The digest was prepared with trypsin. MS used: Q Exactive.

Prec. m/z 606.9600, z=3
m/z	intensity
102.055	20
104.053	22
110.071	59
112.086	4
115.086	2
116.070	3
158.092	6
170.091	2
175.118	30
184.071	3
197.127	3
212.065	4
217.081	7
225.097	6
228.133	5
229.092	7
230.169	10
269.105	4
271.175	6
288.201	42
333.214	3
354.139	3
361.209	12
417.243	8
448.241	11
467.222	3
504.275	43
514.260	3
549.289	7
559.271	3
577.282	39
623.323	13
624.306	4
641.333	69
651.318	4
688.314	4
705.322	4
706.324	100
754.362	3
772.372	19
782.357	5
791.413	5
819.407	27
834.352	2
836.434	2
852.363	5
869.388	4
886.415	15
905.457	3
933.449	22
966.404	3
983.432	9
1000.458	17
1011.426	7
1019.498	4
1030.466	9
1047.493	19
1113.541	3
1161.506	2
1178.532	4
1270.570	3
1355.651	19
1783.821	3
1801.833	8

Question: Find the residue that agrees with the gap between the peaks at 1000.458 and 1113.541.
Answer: The spacing of 113.083 matches leucine or isoleucine (L/I), whose residue mass is 113.084.

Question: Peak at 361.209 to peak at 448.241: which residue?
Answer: The two peaks differ by 87.032; this matches serine (S), residue mass 87.032.

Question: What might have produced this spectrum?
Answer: [TMT6plex]-MSEEINNMHSELR [0.99]

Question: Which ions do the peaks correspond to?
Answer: 175.12 -> y(1) +R, 288.20 -> y(2) +L, 417.24 -> y(3) +E, 504.28 -> y(4) +S, 641.33 -> y(5) +H, 772.37 -> y(6) +M, 886.42 -> y(7) +N, 1000.46 -> y(8) +N, 1113.54 -> y(9) +I, 361.21 -> b(1) +[TMT6plex]-M, 448.24 -> b(2) +S, 577.28 -> b(3) +E, 706.32 -> b(4) +E, 819.41 -> b(5) +I, 933.45 -> b(6) +N, 1047.49 -> b(7) +N, 1178.53 -> b(8) +M, 158.09 -> y(1)-NH3, 271.18 -> y(2)-NH3, 623.32 -> y(5)-H2O, 624.31 -> y(5)-NH3, 754.36 -> y(6)-H2O, 869.39 -> y(7)-NH3, 983.43 -> y(8)-NH3, 559.27 -> b(3)-H2O, 688.31 -> b(4)-H2O, 1030.47 -> b(7)-NH3, 1161.51 -> b(8)-NH3, 333.21 -> a(1), 549.29 -> a(3), 791.41 -> a(5), 905.46 -> a(6), 1019.50 -> a(7), 217.08 -> int. SE, 225.10 -> int. HS, 228.13 -> int. IN, 229.09 -> int. NN, 269.11 -> int. MH, 354.14 -> int. HSE, 467.22 -> int. HSEL, 102.06 -> immonium E, 104.05 -> immonium M, 110.07 -> immonium H, 112.09 -> immonium R-NH3, 230.17 -> whole tag

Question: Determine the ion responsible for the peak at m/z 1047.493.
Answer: m/z 1047.493 is b(7): the first 7 residues (MSEEINN), charge 1+.

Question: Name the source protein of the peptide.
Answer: Uncharacterized protein (NEMVEDRAFT_v1g70038, A7S7J2), residues 57 to 69.

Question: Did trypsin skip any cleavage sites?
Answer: No missed cleavages.